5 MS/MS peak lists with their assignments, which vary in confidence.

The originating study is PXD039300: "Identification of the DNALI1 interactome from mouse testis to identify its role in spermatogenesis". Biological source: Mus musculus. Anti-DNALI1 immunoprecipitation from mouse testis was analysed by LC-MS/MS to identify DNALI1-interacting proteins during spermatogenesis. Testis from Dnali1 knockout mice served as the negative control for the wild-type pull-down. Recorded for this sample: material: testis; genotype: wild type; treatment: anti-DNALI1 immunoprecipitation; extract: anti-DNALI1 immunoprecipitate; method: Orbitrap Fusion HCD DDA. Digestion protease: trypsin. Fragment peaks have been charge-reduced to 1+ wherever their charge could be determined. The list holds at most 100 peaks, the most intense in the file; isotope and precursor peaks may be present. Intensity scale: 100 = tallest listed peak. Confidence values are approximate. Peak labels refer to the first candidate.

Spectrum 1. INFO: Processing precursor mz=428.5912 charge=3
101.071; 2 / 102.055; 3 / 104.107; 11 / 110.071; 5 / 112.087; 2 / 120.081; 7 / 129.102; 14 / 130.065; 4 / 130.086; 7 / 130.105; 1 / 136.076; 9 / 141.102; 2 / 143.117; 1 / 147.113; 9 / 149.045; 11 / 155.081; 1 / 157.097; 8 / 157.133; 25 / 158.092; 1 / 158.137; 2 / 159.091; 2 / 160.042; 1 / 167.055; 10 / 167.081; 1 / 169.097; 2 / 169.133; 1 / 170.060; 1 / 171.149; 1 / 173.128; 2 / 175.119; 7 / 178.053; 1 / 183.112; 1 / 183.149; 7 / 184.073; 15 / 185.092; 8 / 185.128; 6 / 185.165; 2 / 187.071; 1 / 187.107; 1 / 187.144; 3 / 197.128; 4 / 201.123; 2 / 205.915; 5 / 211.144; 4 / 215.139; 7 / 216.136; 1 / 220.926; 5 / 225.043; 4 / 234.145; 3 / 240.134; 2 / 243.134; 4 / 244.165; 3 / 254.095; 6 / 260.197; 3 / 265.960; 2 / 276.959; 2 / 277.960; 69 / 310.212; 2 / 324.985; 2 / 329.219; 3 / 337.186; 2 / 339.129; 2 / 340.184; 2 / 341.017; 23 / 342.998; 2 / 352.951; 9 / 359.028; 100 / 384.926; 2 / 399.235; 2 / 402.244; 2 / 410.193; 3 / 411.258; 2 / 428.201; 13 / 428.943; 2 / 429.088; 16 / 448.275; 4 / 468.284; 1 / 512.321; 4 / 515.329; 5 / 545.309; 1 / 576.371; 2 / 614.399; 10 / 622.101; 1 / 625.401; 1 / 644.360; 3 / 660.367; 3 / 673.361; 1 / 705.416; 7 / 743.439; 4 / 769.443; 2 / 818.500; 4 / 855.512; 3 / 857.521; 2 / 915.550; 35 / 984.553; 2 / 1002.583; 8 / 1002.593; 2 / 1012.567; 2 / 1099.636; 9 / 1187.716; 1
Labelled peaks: 147.113: y1, 234.145: y2, 448.275: y4, 576.371: y5, 705.416: y6, 818.500: y7, 915.550: y8, 1002.583: y9, 1099.636: y10, 185.128: b2, 129.102: y1-H2O, 130.086: y1-NH3, 216.136: y2-H2O, 329.219: y3-H2O, 157.133: a2, 340.184: internal-PIE, 468.284: internal-PIEK, 102.055: immonium E, 130.105: y1-H2O M+1, 158.137: a2 M+1
Candidate sequences:
  ALPSPIEKTISK (prob. 0.99)
Mods: none
Bonds covered: 9 of 11
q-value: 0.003
Measured neutral mass: 1282.752 Da

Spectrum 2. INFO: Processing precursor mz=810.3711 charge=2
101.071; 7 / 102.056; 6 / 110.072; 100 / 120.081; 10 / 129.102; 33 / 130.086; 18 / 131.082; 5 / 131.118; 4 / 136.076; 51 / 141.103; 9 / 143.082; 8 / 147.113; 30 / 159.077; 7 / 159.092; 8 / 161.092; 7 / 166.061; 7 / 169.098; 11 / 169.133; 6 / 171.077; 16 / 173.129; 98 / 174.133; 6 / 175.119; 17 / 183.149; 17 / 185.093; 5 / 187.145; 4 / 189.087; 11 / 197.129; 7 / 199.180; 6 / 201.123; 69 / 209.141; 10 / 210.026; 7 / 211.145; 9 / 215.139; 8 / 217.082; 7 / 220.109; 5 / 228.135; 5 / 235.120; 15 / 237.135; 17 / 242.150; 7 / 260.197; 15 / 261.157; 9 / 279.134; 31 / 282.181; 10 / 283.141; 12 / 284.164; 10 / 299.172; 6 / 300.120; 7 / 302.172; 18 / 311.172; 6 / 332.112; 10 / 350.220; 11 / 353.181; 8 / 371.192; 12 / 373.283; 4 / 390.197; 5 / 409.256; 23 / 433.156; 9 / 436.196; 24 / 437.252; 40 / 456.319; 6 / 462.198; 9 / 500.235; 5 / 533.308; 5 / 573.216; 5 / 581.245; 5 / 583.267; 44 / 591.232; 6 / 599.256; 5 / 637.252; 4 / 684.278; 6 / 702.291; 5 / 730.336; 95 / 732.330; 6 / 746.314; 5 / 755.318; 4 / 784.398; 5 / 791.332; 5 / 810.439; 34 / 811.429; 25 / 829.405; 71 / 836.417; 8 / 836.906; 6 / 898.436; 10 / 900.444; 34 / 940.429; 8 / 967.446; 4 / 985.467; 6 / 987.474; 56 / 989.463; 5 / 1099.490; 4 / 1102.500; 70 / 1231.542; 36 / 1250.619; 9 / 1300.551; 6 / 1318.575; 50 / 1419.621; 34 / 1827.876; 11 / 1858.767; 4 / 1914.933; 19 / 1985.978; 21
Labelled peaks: 175.119: y1, 730.336: y5, 829.405: y6, 900.444: y7, 987.474: y8, 1102.500: y9, 1231.542: y10, 1318.575: y11, 1419.621: y12, 201.123: b2, 302.172: b3, 284.164: b3-H2O, 371.192: b4-H2O, 500.235: b5-H2O, 702.291: b7-H2O, 173.129: a2, 131.082: internal-SA-CO, 159.077: internal-SA, 161.092: internal-TS-CO, 171.077: internal-TS-H2O, 187.145: internal-LT-CO, 189.087: internal-TS, 197.129: internal-LT-H2O, 215.139: internal-LT, 217.082: internal-SE, 332.112: internal-SED, 433.156: internal-TSED, 102.056: immonium E, 120.081: immonium F, 136.076: immonium Y, 174.133: a2 M+1
Candidate sequences:
  SLTSEDSAVYFC(pam)AR (prob. 0.70)
Measured neutral mass: 1618.728 Da

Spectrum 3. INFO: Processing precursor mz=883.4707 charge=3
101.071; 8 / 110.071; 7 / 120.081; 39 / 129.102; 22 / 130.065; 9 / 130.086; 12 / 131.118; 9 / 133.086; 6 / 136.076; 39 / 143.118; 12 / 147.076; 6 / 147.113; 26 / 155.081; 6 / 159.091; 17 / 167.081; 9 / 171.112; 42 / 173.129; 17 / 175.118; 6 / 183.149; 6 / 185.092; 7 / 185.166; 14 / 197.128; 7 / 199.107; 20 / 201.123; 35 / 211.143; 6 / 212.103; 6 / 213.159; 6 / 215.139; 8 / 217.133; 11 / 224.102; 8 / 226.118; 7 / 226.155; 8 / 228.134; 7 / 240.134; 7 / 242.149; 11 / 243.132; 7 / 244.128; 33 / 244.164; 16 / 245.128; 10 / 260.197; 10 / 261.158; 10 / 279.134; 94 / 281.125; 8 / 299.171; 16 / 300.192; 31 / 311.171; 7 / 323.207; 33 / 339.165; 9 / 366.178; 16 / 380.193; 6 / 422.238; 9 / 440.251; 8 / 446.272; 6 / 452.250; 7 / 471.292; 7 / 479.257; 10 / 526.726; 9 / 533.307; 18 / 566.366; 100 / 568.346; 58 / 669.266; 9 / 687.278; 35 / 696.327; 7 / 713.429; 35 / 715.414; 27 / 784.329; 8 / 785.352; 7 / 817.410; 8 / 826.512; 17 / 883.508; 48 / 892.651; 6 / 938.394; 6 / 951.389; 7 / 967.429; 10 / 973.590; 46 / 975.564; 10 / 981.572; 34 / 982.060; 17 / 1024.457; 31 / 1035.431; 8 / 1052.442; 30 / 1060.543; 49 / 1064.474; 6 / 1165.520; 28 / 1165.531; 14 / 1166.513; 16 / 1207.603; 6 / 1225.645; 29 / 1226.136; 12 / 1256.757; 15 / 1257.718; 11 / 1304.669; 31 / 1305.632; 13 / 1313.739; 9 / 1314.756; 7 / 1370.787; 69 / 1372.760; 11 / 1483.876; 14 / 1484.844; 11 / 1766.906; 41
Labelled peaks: 147.113: y1, 244.164: y2, 566.366: y5, 713.429: y6, 826.512: y7, 973.590: y8, 1256.757: y11, 1313.739: y12, 1370.787: y13, 1483.876: y14, 981.572: y19++, 1225.645: y24++, 199.107: b2, 687.278: b7, 784.329: b8, 938.394: b10, 1052.442: b11, 1165.531: b12, 129.102: y1-H2O, 130.086: y1-NH3, 226.155: y2-H2O, 669.266: b7-H2O, 1035.431: b11-NH3, 171.112: a2, 1024.457: a11, 212.103: internal-GGP, 228.134: internal-LGG, 323.207: internal-PPK, 339.165: internal-PPGS, 366.178: internal-PPGN, 479.257: internal-PPGNI, 120.081: immonium F
Candidate sequences:
  TPPGSSC(cam)PPGNILGGPSVFIFPPKPK (prob. 0.99)
Mods: carbamidomethylation on C7
Bonds covered: 15 of 25
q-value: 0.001
Measured neutral mass: 2647.390 Da
Specificity: one end was not made by the enzyme

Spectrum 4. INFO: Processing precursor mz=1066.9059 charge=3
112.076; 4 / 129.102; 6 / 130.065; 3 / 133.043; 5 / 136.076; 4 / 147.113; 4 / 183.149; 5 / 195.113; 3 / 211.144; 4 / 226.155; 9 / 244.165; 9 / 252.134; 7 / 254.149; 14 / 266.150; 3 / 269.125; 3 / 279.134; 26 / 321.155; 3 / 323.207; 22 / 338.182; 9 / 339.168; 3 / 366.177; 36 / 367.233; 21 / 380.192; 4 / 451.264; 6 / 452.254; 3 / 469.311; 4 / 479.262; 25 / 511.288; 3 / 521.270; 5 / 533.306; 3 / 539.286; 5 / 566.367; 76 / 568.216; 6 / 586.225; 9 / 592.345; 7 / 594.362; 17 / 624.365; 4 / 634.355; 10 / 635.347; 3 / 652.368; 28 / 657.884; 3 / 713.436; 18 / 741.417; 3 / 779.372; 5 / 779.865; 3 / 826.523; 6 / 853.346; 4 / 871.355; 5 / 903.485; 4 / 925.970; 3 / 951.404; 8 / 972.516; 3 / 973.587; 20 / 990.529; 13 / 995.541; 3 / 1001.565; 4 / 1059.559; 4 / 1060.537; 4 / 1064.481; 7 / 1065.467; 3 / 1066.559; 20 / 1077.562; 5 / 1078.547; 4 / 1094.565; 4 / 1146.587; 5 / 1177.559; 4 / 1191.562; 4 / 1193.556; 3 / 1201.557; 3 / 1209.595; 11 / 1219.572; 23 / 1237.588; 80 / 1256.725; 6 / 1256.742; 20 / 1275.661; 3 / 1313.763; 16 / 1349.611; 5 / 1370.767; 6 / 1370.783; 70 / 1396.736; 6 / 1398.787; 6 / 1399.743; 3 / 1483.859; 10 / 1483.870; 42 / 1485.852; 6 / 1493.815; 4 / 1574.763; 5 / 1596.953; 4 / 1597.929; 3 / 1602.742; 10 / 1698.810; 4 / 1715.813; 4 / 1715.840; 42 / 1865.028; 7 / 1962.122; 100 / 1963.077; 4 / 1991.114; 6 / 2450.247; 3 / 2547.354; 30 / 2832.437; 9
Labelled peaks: 147.113: y1, 244.165: y2, 469.311: y4, 566.367: y5, 713.436: y6, 826.523: y7, 973.587: y8, 1256.742: y11, 1313.763: y12, 1370.783: y13, 1483.870: y14, 1596.953: y15, 1962.122: y19, 2547.354: y25, 367.233: b3, 652.368: b6, 903.485: b9, 452.254: b9++, 990.529: b10, 1077.562: b11, 539.286: b11++, 1237.588: b12, 1602.742: b16, 1715.840: b17, 129.102: y1-H2O, 226.155: y2-H2O, 533.306: b5-H2O, 634.355: b6-H2O, 635.347: b6-NH3, 972.516: b10-H2O, 1059.559: b11-H2O, 1060.537: b11-NH3, 1219.572: b12-H2O, 1698.810: b17-NH3, 211.144: a2, 1209.595: a12, 1574.763: a16, 195.113: internal-PP, 252.134: internal-PPG, 269.125: internal-PGN, 323.207: internal-PKP, 339.168: internal-PPGS, 366.177: internal-PPGN, 479.262: internal-PPGNI, 511.288: internal-PKPST, 586.225: internal-PPGSSC(cam), 592.345: internal-PPGNIL, 133.043: immonium C(cam)
Candidate sequences:
  (fo)-IPKPSTPPGSSC(cam)PPGNILGGPSVFIFPPKPK (prob. 0.80)
Measured neutral mass: 3197.696 Da

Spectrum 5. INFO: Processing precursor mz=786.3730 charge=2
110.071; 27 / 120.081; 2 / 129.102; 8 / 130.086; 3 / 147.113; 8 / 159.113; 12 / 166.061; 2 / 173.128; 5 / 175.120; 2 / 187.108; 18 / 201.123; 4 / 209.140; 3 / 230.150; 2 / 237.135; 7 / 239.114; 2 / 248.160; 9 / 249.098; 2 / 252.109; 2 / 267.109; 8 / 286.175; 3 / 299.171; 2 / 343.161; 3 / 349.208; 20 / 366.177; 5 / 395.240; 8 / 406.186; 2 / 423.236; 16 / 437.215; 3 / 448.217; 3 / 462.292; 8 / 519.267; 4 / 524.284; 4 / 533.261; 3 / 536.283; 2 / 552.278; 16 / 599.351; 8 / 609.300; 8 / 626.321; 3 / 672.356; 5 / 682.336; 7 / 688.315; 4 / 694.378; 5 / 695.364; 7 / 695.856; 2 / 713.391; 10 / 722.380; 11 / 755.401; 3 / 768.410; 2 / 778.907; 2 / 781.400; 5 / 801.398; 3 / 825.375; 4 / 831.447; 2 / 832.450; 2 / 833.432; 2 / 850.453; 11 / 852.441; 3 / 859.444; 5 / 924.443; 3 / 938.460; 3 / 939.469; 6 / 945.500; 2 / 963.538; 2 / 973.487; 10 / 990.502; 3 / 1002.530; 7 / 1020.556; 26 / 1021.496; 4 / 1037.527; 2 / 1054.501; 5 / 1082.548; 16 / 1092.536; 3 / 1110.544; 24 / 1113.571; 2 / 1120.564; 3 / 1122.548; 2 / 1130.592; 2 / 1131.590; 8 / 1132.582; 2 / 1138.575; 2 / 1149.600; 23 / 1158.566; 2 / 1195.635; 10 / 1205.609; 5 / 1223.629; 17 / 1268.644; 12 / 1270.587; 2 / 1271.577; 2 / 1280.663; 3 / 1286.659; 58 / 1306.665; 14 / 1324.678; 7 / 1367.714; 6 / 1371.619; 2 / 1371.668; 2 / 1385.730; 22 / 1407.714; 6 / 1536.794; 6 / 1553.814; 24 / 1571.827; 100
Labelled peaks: 175.120: y1, 406.186: y3, 519.267: y4, 682.336: y5, 781.400: y6, 852.441: y7, 939.469: y8, 1054.501: y9, 1270.587: y11, 1371.619: y12, 201.123: b2, 173.128: a2
Candidate sequences:
  SLTSEDSAVYLC(cam)AR (prob. 0.40)
Measured neutral mass: 1570.731 Da